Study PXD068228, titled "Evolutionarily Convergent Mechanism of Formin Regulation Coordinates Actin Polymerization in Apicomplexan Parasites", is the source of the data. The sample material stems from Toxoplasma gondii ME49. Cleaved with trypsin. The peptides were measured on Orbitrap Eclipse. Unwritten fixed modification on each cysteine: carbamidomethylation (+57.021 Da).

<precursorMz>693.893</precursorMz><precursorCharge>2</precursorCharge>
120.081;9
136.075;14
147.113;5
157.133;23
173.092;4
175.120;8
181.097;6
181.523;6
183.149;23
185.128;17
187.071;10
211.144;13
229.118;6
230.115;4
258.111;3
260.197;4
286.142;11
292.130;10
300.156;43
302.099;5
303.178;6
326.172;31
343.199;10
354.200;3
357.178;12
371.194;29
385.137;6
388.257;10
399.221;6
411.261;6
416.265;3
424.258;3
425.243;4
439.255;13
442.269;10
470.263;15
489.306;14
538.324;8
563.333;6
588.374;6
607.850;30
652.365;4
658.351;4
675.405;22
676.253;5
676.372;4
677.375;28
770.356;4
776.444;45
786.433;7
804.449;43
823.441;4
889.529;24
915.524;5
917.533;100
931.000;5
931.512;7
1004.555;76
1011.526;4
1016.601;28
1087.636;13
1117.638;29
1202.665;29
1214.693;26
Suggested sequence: ATPLDIVNFIQR (confident)
Modifications: none
Theoretical neutral mass: 1385.7667 Da
Matched intensity: 36%
Bond coverage: 10 of 11
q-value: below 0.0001
Source protein: guanylate cyclase (TGME49_254370, S8GT16)
Protein positions: 322-333
Species: Toxoplasma gondii
Residues whose order the peaks leave open: A1-T2
Fragment ions: 175.120 y1, 303.178 y2, 416.265 y3, 563.333 y4, 677.375 y5, 776.444 y6, 889.529 y7, 1004.555 y8, 1117.638 y9, 1214.693 y10, 607.850 y10(2+), 173.092 b2, 326.172 internal PLD, 439.255 internal PLDI, 538.324 internal PLDIV, 652.365 internal PLDIVN, 120.081 immonium F